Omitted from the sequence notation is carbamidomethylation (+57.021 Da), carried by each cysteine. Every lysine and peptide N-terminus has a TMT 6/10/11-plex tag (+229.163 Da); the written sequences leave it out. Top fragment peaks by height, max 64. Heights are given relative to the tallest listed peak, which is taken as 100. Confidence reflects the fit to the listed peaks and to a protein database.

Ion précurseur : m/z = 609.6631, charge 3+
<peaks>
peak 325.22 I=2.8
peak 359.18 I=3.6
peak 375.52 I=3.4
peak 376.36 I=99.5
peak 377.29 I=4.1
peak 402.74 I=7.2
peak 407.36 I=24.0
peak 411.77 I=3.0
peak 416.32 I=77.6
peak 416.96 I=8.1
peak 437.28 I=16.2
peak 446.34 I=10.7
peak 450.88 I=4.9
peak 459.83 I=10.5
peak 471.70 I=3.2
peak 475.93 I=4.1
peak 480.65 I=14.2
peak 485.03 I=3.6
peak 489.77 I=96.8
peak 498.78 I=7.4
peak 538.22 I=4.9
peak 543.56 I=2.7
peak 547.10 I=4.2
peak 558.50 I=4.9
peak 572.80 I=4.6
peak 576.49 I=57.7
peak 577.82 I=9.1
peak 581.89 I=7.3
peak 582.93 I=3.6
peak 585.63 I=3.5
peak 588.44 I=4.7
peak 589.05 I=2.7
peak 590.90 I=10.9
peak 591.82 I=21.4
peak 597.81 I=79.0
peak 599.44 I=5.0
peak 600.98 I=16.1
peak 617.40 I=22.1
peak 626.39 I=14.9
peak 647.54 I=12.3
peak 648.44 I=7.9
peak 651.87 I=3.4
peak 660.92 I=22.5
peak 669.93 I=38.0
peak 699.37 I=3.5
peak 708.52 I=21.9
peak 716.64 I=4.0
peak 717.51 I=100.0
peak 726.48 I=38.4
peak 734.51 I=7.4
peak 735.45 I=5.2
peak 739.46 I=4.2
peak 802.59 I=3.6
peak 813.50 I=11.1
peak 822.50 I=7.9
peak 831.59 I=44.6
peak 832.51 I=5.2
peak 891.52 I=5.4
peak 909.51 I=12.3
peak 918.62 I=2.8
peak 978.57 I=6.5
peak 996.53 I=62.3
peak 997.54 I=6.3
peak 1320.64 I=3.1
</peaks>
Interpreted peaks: {"376.36": "y1+", "576.49": "y3+", "647.54": "y4+", "734.51": "y5+", "831.59": "y6+", "416.32": "y6++", "918.62": "y7+", "459.83": "y7++", "822.50": "b6+", "909.51": "b7+", "996.53": "b8+", "498.78": "b8++", "626.39": "b11++", "669.93": "b12++", "726.48": "b13++", "558.50": "y3-H2O+", "813.50": "y6-H2O+", "450.88": "y7-H2O++", "891.52": "b7-H2O+", "446.34": "b7-H2O++", "978.57": "b8-H2O+", "489.77": "b8-H2O++", "617.40": "b11-H2O++", "660.92": "b12-H2O++", "377.29": "y1+ iso1", "832.51": "y6+ iso1", "997.54": "b8+ iso1"}
Top candidate: TTSESSSSPSASLK
Match confidence: confident
Elemental formula: C70[13C]8H133N17[15N]2O30
Calculated mass: 1825.9675 Da
Error: -0.0 ppm
Bond coverage: 8 of 13
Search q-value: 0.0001
From protein: Integrator complex subunit 12 (INTS12, Q96CB8)
Location: 420-433
Protein's organism: Homo sapiens
Precursor neutral mass: 1825.967 Da
Stretches of unproven order: T1-S6

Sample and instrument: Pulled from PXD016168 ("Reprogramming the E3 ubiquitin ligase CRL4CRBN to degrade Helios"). The sample was obtained from Homo sapiens. Protein digestion was performed with trypsin. Spectra from Orbitrap Fusion Lumos, fragmentation method CID. Fragment m/z values are accurate only to about 0.5.